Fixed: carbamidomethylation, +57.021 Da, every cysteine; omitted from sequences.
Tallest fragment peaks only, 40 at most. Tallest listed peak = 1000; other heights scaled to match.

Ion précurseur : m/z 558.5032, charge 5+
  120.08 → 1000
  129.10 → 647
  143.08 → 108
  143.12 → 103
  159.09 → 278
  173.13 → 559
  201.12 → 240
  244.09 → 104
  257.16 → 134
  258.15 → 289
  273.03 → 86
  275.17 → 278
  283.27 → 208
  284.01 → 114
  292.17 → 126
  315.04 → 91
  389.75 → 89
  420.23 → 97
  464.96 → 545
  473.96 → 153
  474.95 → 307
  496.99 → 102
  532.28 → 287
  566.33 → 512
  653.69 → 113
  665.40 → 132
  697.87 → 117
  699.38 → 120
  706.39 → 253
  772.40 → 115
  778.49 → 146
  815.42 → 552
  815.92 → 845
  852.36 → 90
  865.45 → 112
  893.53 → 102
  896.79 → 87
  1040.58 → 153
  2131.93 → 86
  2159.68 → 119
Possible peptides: {"VGLWKDIFTVSMNEKFDLVYKQK": "very likely"}
Elemental formula: C131H202N30O35S | Error: +4.5 ppm | Bond coverage: 8 of 22 | Measured neutral mass: 2787.480 Da | Residues whose order the peaks leave open: V1-D6, I7-V10, S11-M12, N13-K15, F16-D17, Y20-K21, Q22-K23
Interpreted peaks: {"120.08": "immonium F", "129.10": "a2+", "159.09": "immonium W", "173.13": "internal TV-CO", "201.12": "internal TV", "244.09": "internal NE", "257.16": "y2-H2O+", "258.15": "y2-NH3+", "275.17": "y2+", "292.17": "internal YK", "389.75": "y6++", "420.23": "internal YKQ", "566.33": "y4+", "665.40": "y5+", "697.87": "y11-NH3++", "699.38": "b6+", "706.39": "y11++", "778.49": "y6+", "815.42": "y13++", "815.92": "y13++ isotope", "1040.58": "y8+"}

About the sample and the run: The sample analysed here came from Homo sapiens. The proteins had been digested by trypsin. The peptide ions were fragmented by HCD.